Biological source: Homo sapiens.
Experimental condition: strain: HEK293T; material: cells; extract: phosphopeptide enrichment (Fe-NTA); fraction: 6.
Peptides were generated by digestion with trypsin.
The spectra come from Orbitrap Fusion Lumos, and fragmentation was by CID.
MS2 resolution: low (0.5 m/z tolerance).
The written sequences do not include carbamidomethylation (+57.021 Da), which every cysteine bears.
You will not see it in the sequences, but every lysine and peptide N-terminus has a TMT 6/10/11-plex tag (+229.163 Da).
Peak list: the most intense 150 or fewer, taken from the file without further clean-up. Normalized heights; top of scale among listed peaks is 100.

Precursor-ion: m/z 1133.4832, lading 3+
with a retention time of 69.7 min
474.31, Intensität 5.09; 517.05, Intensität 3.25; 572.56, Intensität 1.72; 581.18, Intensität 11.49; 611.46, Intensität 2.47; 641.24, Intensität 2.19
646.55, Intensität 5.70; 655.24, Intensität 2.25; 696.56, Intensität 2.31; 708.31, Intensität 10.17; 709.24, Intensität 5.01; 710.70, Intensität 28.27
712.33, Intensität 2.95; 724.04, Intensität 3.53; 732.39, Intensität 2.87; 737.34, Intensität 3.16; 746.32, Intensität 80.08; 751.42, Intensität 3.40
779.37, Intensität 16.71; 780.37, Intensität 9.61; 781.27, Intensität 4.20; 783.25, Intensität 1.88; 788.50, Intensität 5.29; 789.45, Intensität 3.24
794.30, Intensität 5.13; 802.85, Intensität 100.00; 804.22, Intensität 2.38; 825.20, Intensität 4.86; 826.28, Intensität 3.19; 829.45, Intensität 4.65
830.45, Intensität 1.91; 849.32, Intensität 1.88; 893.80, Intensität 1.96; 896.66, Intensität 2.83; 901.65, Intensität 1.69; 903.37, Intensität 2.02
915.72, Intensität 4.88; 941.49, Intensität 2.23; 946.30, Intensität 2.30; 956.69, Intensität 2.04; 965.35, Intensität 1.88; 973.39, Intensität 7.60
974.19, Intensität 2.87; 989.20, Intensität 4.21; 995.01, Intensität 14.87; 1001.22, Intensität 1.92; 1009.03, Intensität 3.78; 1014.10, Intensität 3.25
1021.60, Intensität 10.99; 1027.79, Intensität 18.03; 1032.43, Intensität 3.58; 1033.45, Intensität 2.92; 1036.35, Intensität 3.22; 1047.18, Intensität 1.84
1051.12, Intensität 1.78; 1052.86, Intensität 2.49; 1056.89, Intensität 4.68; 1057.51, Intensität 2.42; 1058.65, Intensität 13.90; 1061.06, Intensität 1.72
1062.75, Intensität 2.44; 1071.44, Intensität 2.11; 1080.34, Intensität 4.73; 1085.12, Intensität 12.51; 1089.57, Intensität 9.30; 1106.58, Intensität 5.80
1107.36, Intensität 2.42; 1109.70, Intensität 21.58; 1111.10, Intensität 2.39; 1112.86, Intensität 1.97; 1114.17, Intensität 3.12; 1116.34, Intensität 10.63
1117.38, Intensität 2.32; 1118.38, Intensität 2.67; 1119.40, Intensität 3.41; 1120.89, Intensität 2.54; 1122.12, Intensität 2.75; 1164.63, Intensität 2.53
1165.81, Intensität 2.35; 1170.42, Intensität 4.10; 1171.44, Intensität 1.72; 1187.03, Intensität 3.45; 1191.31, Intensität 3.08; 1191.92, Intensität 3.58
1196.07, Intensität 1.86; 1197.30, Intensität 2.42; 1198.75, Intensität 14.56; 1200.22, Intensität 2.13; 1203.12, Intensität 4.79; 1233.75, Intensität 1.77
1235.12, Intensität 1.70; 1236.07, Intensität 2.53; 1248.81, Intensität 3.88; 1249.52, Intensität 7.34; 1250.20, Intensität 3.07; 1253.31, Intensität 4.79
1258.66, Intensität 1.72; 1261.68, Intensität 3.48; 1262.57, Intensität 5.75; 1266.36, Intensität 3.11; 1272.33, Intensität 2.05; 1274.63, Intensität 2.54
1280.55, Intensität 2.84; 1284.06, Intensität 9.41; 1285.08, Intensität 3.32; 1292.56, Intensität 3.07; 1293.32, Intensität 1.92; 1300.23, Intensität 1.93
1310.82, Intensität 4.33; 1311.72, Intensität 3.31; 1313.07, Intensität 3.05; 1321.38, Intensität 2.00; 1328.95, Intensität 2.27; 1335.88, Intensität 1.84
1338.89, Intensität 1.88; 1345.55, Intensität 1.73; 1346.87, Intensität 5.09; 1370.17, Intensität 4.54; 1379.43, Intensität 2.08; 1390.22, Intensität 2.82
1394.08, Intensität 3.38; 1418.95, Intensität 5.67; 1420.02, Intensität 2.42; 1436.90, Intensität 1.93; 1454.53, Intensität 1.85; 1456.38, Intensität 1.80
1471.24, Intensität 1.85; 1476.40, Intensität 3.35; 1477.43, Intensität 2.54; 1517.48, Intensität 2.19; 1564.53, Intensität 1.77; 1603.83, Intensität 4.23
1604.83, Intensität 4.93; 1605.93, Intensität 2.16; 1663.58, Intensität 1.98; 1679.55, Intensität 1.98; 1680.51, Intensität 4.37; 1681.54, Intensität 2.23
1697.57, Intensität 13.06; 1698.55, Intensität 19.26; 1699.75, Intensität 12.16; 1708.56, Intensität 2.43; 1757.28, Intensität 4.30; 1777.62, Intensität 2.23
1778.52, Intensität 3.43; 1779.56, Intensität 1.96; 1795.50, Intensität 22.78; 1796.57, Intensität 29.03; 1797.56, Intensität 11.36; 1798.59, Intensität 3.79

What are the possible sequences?
MLPHAPGVQMQAIPEDAVHEDS[Phospho]GDEDGED
Confidence: confident, 99%

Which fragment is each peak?
474.31 -> b2, 581.18 -> b9++, 708.31 -> b4, 709.24 -> b4 isotope, 710.70 -> b11++, 746.32 -> b12++, 779.37 -> b5, 780.37 -> b5 isotope, 802.85 -> b13++, 1032.43 -> b8, 1033.45 -> b8 isotope, 1274.63 -> b10-NH3, 1603.83 -> b13, 1604.83 -> b13 isotope, 1697.57 -> y16-H3PO4, 1698.55 -> y15, 1699.75 -> y15 isotope, 1795.50 -> y16, 1796.57 -> y16 isotope

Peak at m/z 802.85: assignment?
mz=802.85; ion=b13++; description=the first 13 residues (MLPHAPGVQMQAI), charge 2+

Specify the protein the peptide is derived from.
Histone deacetylase 2 (HDAC2, Q92769), residues 373 to 401.